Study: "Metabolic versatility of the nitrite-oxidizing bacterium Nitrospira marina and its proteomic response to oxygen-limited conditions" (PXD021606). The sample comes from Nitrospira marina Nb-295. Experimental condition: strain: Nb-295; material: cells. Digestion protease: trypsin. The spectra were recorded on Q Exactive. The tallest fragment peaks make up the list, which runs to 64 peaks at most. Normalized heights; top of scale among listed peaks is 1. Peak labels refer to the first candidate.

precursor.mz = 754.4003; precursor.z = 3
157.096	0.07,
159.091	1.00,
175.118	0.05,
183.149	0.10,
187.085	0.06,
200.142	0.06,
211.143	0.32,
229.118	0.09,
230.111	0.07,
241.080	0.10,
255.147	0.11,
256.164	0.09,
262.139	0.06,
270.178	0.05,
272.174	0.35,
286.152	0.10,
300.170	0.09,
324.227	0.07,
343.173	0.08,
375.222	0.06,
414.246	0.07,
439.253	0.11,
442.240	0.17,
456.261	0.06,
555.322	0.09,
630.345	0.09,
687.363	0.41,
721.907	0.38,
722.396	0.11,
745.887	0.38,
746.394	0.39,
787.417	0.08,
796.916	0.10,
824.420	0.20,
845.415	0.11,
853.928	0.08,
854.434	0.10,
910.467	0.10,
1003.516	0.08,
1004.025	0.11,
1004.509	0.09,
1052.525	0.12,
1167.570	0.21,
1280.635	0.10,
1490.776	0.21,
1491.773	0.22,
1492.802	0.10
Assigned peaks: nothing assigned
Putative peptide: unassigned
Neutral mass: 2260.179 Da